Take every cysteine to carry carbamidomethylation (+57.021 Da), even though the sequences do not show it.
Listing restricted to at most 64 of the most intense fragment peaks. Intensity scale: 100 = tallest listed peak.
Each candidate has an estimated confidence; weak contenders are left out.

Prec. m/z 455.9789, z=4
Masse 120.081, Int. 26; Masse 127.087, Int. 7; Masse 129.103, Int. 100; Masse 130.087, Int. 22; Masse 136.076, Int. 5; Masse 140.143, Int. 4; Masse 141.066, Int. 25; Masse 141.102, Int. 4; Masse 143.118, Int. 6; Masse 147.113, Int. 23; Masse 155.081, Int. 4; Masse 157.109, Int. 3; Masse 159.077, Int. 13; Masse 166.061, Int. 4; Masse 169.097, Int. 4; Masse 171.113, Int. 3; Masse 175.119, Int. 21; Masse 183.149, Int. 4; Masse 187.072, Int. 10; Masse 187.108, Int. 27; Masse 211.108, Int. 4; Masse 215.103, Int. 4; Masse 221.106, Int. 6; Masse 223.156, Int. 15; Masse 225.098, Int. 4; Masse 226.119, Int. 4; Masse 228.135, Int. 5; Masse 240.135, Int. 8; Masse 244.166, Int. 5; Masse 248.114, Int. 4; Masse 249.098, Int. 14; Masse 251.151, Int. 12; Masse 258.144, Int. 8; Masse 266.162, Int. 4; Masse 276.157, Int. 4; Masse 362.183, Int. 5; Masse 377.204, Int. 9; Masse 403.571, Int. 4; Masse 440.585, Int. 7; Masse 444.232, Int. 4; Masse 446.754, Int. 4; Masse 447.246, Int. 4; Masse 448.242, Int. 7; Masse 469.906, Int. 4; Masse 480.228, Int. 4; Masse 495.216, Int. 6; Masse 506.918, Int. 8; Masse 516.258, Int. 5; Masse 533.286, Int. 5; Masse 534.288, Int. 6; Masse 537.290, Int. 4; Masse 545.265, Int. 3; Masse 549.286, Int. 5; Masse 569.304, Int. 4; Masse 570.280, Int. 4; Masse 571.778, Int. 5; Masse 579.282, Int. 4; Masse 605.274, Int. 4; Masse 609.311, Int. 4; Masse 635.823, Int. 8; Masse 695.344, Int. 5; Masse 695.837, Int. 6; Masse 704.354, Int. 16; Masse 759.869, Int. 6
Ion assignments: y1 at 147.113, y2 at 276.157, y3 at 377.204, y9++ at 579.282, y10++ at 635.823, y11++ at 704.354, y11+++ at 469.906, b2 at 187.072, y1-H2O at 129.103, y1-NH3 at 130.087, y7-H2O++ at 448.242, y9-H2O++ at 570.280, y11-H2O++ at 695.344, y11-NH3++ at 695.837, y12-NH3++ at 759.869, a2 at 159.077, a3 at 258.144, internal-DRHK at 537.290
Ranked matches: {"ADVQHLEDDRHKTEK": "almost certain, 99%"}
Precursor error: +2.9 ppm
Share of listed intensity explained: 44%
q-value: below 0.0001
Protein: Centrosomal protein of 55 kDa (CEP55, Q53EZ4)
Position in protein: 289-303
Order not shown by the fragments: A1-D2, V3-Q4, E7-K12

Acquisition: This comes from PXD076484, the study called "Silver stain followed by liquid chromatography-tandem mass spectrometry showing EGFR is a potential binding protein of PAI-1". The sample originates from Homo sapiens. The study sought proteins binding plasminogen activator inhibitor-1 (PAI-1, SERPINE1) in human pancreatic ductal adenocarcinoma cells. Flag-tagged PAI-1 was immunoprecipitated from Panc-1 cells, separated by gel with silver staining, and analysed by LC-MS/MS; EGFR emerged as a candidate binding partner. Conditions of this sample: strain: Panc-1; material: pancreatic ductal adenocarcinoma cells; treatment: pull-down with bait Flag-PAI-1; extract: anti-Flag immunoprecipitate. The protease used was trypsin. MS2 spectra: HCD, acquired on Q Exactive Plus.